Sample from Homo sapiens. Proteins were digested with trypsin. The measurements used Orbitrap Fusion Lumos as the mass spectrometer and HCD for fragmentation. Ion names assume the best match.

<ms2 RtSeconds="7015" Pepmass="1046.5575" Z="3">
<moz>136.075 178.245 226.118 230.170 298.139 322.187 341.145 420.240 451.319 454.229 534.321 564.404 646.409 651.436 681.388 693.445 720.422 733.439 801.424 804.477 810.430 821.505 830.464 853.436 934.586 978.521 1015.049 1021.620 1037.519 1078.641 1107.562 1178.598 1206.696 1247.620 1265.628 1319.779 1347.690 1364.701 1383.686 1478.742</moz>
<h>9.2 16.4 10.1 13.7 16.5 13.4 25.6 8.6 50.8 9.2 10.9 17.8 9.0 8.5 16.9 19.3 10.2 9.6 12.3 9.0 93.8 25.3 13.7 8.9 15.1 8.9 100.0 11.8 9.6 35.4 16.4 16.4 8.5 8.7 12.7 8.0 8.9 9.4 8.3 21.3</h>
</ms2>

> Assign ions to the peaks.
226.12 int. PQ
298.14 int. EPA
341.15 int. PQD
451.32 y1
454.23 int. PQDL
534.32 b3
564.40 y2
681.39 b4
693.45 y3
804.48 y4-17
810.43 b5
821.51 y4
830.46 y12^2
934.59 y5
978.52 b7
1021.62 y6
1078.64 y7
1107.56 b8
1178.60 b9
1206.70 y8
1247.62 b10-18
1265.63 b10
1319.78 y9
1364.70 b11
1478.74 b12

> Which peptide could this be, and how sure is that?
[+304.2071]-TGAFEPAEASVNPQDLQGSLQELK[+304.2071] - 99%

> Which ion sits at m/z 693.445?
The peak at m/z 693.445 comes from y3, that is, the last 3 residues (ELK), charge 1+.

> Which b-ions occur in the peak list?
b3, b4, b5, b7, b8, b9, b10, b11 and b12.

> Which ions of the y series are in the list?
y1, y2, y3, y4, y5, y6, y7, y8, y9 and y12.

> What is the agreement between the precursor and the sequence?
Calculation gives m/z 1046.5585, hence an error of -1.0 ppm.